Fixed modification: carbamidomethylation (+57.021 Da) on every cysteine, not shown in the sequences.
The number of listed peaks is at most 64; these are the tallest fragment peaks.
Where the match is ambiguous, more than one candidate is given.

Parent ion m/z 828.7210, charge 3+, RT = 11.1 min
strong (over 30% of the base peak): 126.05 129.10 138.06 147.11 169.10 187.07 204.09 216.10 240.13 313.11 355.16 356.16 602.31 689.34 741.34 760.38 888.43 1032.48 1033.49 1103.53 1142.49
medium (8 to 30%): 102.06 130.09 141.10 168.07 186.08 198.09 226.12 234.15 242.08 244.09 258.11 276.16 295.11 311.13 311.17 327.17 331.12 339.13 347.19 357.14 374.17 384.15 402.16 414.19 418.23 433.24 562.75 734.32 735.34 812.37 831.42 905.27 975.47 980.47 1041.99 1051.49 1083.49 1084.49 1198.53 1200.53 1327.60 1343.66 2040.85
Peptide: AN(deam)GSAPAADKEEPAAAGSGAASPSAAEK
Confidence: confident
PTMs: deamidation on N2
Chemical formula: C101H162N30O43
Monoisotopic mass: 2483.1412 Da
Protein match: Myristoylated alanine-rich C-kinase substrate (MARCKS, P29966)
Taxon: Homo sapiens
Neutral mass: 2483.141 Da
Order not fixed by the main ion series: A1-N2, P6-E12, P13-A15, P23-S24
Peaks accounted for: 129.10 [y1-H2O], 602.31 [y6], 240.13 [APA internal], 689.34 [y7], 760.38 [y8], 313.11 [b4-H2O], 888.43 [y10], 1033.49 [y23-NH3 2+], 216.10 [a3], 1032.48 [y12], 169.10 [AP internal], 147.11 [y1], 355.16 [PAAD internal], 1103.53 [y13], 1142.49 [b12], 187.07 [b2], 384.15 [b5-H2O], 1041.99 [y23 2+], 402.16 [b5], 831.42 [y9], 975.47 [y11], 331.12 [b4], 102.06 [imm(E)], 130.09 [y1-NH3], 141.10 [AP-CO internal], 327.17 [SAPA internal], 418.23 [y4], 244.09 [b3], 1198.53 [y27-NH3 2+], 374.17 [a5], 258.11 [AAD internal], 347.19 [y3], 311.17 [APAA internal], 276.16 [y2], 562.75 [b12-H2O 2+]

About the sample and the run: The sample under study is from Homo sapiens. Sample conditions: run type: fraction series; material: post-mortem brain tissue; clinical group: dementia; fraction: ERLIC fraction 13. The fragmentation method was HCD.